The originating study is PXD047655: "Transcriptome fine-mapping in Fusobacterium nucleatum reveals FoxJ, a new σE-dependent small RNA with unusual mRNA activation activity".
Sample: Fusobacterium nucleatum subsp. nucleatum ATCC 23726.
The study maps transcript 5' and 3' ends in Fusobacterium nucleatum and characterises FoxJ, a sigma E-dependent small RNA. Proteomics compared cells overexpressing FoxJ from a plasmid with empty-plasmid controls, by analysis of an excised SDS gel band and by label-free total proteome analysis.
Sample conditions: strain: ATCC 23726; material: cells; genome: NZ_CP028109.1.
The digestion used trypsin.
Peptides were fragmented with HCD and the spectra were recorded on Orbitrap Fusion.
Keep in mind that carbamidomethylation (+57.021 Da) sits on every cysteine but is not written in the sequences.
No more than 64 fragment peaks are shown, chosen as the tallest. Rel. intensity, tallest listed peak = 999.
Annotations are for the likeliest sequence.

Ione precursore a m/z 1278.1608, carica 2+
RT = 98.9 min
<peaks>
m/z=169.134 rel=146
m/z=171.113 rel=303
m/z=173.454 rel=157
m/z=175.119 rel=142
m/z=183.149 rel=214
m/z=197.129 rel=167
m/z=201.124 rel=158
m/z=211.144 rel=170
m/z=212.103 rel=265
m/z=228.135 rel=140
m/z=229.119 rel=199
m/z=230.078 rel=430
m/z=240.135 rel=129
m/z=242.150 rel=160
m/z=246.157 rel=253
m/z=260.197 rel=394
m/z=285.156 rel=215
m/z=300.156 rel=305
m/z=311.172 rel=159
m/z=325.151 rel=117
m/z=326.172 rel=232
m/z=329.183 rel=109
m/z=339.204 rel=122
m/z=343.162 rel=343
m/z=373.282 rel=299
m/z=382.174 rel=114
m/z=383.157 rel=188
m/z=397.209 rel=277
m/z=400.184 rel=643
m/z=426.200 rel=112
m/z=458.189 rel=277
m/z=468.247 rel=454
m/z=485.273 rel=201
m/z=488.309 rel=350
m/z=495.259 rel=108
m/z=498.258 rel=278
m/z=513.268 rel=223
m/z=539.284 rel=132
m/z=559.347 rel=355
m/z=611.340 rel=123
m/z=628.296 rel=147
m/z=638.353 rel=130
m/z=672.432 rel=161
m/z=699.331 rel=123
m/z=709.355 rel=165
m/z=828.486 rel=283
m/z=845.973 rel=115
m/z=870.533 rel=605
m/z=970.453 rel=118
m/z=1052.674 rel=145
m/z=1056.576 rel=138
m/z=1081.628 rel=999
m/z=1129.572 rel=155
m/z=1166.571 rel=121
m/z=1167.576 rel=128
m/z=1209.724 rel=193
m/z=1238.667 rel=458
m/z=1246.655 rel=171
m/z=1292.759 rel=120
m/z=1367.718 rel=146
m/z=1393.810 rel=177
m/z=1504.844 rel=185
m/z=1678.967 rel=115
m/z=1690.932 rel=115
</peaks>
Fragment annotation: 1081.628 y10, 400.184 b4, 870.533 y8, 260.197 y2, 559.347 y5, 488.309 y4, 343.162 int LND, 300.156 int LDA, 171.113 b2, 373.282 y3, 498.258 int PTLAD, 458.189 int NDLD, 513.268 b5, 285.156 b3, 485.273 a5, 1209.724 y11, 383.157 b4-NH3, 1393.810 y13-CH4SO, 672.432 y6, 311.172 int VQT-H2O, 628.296 b6, 611.340 int PTLADL, 699.331 b7, 1292.759 y12-CH4SO, 970.453 b10, 382.174 b4-H2O, 329.183 int VQT, 495.259 b5-H2O
Possible sequences:
- GLNDLDADGVQTM[Oxidation]KPNPTLADLLK (confidence 99%)
Elemental formula: C109H183N29O39S | Calculated monoisotopic mass: 2554.2949 Da | Mass error: +4.8 ppm | Bonds covered: 15 of 23 | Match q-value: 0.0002 | Protein match: Fructose-bisphosphate aldolase class 1 (fda, Q8RGH3) | Taxon: Fusobacterium nucleatum | Observed mass: 2554.307 Da | Order not shown by the fragments: G1-L2, D8-V10, Q11-M13, P15-N16, P17-T18, L23-K24